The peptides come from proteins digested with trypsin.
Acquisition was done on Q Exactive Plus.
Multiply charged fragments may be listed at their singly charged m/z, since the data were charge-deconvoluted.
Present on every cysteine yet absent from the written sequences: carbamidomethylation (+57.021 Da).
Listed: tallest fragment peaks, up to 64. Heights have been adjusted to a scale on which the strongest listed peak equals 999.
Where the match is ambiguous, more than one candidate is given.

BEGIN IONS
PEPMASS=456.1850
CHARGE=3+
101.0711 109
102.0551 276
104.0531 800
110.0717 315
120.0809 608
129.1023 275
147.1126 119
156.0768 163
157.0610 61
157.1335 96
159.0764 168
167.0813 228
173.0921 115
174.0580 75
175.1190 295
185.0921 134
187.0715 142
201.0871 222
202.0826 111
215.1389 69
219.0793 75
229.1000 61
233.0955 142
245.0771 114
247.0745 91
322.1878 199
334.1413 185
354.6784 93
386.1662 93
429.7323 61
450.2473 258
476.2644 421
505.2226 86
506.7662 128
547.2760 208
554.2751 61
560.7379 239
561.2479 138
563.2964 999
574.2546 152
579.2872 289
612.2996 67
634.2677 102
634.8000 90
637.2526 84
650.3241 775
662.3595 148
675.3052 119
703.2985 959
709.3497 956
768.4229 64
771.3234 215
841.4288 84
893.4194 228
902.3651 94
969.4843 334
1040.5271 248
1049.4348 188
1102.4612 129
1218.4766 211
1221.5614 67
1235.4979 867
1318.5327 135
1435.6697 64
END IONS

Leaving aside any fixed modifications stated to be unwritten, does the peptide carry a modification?
None to report.

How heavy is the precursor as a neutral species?
1365.533 Da, which is the difference m/z − 1.00728 multiplied by 3.

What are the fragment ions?
1235.4979: y10
104.0531: imm(M)
120.0809: imm(F)
110.0717: imm(H)
102.0551: imm(E)
560.7379: y9++
771.3234: y6
1218.4766: y10-NH3
1049.4348: y8
334.1413: internal DAF
1102.4612: y9-H2O
245.0771: y2-H2O
634.2677: y5
902.3651: y7
386.1662: y6++
247.0745: b2
505.2226: y4
219.0793: a2

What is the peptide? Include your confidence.
MDAFMHEKNED
ID confidence: 99%
Next best: nothing close

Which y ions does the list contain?
y4, y5, y6, y7, y8, y9 and y10.

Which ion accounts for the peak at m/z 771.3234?
The peak at m/z 771.3234 belongs to y6, i.e. the last 6 residues (HEKNED), charge 1+.

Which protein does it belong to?
Deoxyhypusine synthase (DHPS, P49366), residues 359 to 369.